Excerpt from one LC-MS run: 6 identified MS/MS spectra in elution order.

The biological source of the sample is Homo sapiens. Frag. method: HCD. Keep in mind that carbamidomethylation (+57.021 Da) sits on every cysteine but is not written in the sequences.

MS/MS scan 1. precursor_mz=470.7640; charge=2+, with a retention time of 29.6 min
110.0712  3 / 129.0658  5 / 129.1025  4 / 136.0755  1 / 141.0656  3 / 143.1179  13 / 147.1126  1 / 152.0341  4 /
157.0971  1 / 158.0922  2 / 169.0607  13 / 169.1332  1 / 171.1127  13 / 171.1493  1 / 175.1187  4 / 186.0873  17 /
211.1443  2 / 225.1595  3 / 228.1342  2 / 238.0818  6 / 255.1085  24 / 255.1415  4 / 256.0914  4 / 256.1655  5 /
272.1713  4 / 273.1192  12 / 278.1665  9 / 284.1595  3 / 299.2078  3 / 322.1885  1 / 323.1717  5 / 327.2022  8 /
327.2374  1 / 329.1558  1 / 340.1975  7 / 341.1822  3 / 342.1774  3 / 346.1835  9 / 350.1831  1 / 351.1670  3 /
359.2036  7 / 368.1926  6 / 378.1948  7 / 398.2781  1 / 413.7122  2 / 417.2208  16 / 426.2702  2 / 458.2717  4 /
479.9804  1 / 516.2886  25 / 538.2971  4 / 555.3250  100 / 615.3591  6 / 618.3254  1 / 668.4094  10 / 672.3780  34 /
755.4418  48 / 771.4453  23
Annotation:
- a2, 158.0922
- b2-NH3, 169.0607
- y1, 175.1187
- b2, 186.0873
- int LP, 211.1443
- b3-H2O, 255.1085
- b3-NH3, 256.0914
- y2, 272.1713
- b3, 273.1192
- y5^2+, 278.1665
- int PVS, 284.1595
- y3-NH3, 342.1774
- y3, 359.2036
- b4-H2O, 368.1926
- y4, 458.2717
- y5-NH3, 538.2971
- y5, 555.3250
- y6, 668.4094
- y7, 755.4418
Plausible peptides:
* GQSLPVSPR [0.99]
Monoisotopic mass: 939.5138 Da
Residues whose order the peaks leave open: G1-Q2

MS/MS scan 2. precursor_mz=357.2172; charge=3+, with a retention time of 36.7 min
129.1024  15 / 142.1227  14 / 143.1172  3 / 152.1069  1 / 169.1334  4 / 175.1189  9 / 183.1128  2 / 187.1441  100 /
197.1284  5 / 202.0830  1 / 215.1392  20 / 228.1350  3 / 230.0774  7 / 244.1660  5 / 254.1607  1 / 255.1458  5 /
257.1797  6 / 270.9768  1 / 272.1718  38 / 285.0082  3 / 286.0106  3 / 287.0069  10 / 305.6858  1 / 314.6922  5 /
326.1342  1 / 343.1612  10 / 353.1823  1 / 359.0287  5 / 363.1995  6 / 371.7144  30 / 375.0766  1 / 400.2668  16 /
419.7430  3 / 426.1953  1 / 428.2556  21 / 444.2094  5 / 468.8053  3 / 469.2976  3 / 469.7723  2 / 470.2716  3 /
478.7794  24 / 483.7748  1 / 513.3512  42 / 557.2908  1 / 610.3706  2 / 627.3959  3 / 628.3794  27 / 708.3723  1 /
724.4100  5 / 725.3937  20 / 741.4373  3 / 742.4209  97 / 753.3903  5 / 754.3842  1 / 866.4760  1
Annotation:
- y1, 175.1189
- a2, 187.1441
- b2-H2O, 197.1284
- int NN(deam)-CO, 202.0830
- b2, 215.1392
- int IN, 228.1350
- int NN(deam), 230.0774
- y2-H2O, 254.1607
- y2-NH3, 255.1458
- y4^2+, 257.1797
- y2, 272.1718
- y5^2+, 314.6922
- int INN(deam), 343.1612
- y6-NH3^2+, 363.1995
- y6^2+, 371.7144
- y3, 400.2668
- y7-NH3^2+, 419.7430
- y7^2+, 428.2556
- int TINN(deam), 444.2094
- y8-H2O^2+, 469.7723
- y8-NH3^2+, 470.2716
- y8^2+, 478.7794
- y4, 513.3512
- b5, 557.2908
- y5, 628.3794
- y6-NH3, 725.3937
- y6, 742.4209
Plausible peptides:
* ITINN(deam)LKPR [0.98]
Monoisotopic mass: 1068.6291 Da
From protein: Pregnancy-specific beta-1-glycoprotein 8 (PSG8, Q9UQ74)
Protein positions: 244-252
Residues whose order the peaks leave open: none

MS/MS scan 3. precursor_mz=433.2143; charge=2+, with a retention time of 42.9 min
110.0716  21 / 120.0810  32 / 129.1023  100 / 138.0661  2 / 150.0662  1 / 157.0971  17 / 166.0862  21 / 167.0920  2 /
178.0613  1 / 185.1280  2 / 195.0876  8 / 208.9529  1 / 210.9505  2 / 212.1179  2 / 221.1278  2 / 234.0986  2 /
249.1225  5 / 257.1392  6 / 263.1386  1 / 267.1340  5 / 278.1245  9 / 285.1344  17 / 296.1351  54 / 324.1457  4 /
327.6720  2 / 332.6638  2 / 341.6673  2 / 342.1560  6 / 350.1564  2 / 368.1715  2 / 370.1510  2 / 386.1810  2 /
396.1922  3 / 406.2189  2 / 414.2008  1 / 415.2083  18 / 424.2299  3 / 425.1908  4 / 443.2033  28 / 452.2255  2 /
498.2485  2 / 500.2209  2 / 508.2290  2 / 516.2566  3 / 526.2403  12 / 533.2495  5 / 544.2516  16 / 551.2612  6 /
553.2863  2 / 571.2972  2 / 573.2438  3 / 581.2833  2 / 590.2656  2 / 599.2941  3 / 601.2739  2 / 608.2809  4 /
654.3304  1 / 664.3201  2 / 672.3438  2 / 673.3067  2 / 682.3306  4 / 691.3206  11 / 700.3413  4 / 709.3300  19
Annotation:
- immonium H, 110.0716
- immonium F, 120.0810
- a2, 129.1023
- b2, 157.0971
- y1, 166.0862
- int GH-CO, 167.0920
- int GH, 195.0876
- y2-H2O, 249.1225
- int HF-CO, 257.1392
- y2, 267.1340
- int TGH-H2O, 278.1245
- int HF, 285.1344
- int TGH, 296.1351
- b7-H2O^2+, 341.6673
- int GHF, 342.1560
- int HFT-H2O, 368.1715
- int HFT, 386.1810
- y3-H2O, 396.1922
- y3, 414.2008
- a5, 424.2299
- int TGHF, 443.2033
- b5, 452.2255
- y4-H2O, 533.2495
- y4, 551.2612
- a6, 571.2972
- b6-H2O, 581.2833
- b6, 599.2941
- y5, 608.2809
- a7, 672.3438
- b7-H2O, 682.3306
- y6-H2O, 691.3206
- b7, 700.3413
- y6, 709.3300
Plausible peptides:
* GVTGHFTF [0.99]
Monoisotopic mass: 864.4130 Da
Residues whose order the peaks leave open: G1-V2

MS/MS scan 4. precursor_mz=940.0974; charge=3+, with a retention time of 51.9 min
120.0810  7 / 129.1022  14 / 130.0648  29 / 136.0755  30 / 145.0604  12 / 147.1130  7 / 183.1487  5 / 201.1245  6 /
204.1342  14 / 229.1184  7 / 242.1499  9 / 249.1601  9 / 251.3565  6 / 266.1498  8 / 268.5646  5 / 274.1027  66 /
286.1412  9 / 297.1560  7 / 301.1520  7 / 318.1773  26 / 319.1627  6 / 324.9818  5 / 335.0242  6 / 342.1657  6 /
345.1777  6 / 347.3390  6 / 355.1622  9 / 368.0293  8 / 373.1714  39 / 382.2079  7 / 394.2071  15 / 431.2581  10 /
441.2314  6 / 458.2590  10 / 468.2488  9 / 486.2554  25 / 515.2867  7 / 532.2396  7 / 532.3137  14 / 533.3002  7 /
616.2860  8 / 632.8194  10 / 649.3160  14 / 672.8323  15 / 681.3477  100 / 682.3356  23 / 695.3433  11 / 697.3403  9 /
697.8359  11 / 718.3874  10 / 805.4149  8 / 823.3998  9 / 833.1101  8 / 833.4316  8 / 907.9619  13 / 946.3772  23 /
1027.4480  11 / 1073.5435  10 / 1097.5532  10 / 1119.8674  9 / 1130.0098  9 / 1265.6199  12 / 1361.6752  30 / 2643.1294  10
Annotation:
- immonium F, 120.0810
- y1-H2O, 129.1022
- immonium Y, 136.0755
- y1, 147.1130
- y2, 204.1342
- int PPA, 266.1498
- int ADS, 274.1027
- y3-NH3, 301.1520
- y3, 318.1773
- y7-H2O^2+, 394.2071
- y4, 431.2581
- y5-NH3, 515.2867
- y5, 532.3137
- y12-H2O^2+, 672.8323
- y6, 718.3874
- y7, 805.4149
- y11, 1265.6199
Plausible peptides:
* (ac)-ENLYLSCFADSNPPAEYSWTINGK [0.90]
Monoisotopic mass: 2817.2592 Da
From protein: Pregnancy-specific beta-1-glycoprotein 3 (PSG3, Q16557)
Protein positions: 348-371
Residues whose order the peaks leave open: E1-P13, P14-Y17

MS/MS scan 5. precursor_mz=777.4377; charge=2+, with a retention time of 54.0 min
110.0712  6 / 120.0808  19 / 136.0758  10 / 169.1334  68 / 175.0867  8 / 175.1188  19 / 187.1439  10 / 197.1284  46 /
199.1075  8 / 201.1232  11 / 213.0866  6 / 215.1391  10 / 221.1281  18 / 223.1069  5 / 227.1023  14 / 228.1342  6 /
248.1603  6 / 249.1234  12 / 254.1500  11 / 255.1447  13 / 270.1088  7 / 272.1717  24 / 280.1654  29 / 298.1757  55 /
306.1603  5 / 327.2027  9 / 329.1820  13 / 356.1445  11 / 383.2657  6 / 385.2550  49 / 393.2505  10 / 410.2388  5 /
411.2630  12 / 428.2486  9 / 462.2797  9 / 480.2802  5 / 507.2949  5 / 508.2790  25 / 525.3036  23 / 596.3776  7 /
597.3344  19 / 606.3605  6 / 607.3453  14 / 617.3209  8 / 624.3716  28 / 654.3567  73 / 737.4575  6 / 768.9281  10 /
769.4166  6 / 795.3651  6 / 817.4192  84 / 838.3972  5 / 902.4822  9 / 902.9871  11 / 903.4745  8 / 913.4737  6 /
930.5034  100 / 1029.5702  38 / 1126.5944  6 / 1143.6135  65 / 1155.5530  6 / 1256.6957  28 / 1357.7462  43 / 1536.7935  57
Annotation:
- immonium Y, 136.0758
- a2, 169.1334
- y1, 175.1188
- int TL-CO, 187.1439
- b2, 197.1284
- int VT, 201.1232
- int PD, 213.0866
- int TL, 215.1391
- int LN, 228.1342
- y2-NH3, 255.1447
- int GPD, 270.1088
- y2, 272.1717
- b3-H2O, 280.1654
- b3, 298.1757
- int LNV, 327.2027
- int TLN, 329.1820
- a4, 383.2657
- y3, 385.2550
- b4-H2O, 393.2505
- b4, 411.2630
- int VTLN, 428.2486
- b5-H2O, 507.2949
- b5-NH3, 508.2790
- b5, 525.3036
- a6, 596.3776
- y5, 597.3344
- b6-H2O, 606.3605
- b6-NH3, 607.3453
- b6, 624.3716
- y6, 654.3567
- b7, 737.4575
- precursor-NH3^2+, 768.9281
- y7, 817.4192
- y8-NH3, 913.4737
- y8, 930.5034
- y9, 1029.5702
- y10-NH3, 1126.5944
- y10, 1143.6135
- y11, 1256.6957
- y12, 1357.7462
Plausible peptides:
* PVTLNVLYGPDLPR [0.99]
Monoisotopic mass: 1552.8613 Da
Residues whose order the peaks leave open: P1-V2, P10-D11

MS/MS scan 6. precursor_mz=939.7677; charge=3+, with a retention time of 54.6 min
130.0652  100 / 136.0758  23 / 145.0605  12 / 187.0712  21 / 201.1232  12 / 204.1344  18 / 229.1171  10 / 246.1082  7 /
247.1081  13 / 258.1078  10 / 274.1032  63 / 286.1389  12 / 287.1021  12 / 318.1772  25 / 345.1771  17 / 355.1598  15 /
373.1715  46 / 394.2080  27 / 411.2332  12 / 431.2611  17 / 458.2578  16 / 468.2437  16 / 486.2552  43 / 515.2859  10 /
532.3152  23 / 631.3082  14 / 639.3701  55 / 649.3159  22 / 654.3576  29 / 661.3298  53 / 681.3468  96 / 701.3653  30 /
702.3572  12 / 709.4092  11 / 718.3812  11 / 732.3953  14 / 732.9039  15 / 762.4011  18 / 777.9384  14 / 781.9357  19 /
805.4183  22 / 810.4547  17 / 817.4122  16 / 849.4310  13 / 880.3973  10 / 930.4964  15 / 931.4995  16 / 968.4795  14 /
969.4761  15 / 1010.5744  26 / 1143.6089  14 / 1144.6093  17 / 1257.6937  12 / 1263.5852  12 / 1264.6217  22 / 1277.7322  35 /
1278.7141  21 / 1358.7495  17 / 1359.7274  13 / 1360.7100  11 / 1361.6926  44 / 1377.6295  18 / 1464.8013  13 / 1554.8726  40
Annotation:
- immonium Y, 136.0758
- y2, 204.1344
- int ADS, 274.1032
- y3, 318.1772
- y7-H2O^2+, 394.2080
- y4, 431.2611
- y5-NH3, 515.2859
- y5, 532.3152
- y12^2+, 681.3468
- y6-NH3, 701.3653
- y6, 718.3812
- y7, 805.4183
- y8, 968.4795
- y8 13C, 969.4761
- y11, 1264.6217
- y12, 1361.6926
Plausible peptides:
* (carb)-QNLYLSCFADSNPPAQYSWTINGK [0.90]
Monoisotopic mass: 2816.2864 Da
From protein: Pregnancy-specific beta-1-glycoprotein 7 (PSG7, Q13046)
Protein positions: 348-371
Residues whose order the peaks leave open: Q1-N12, P14-Q16, G23-K24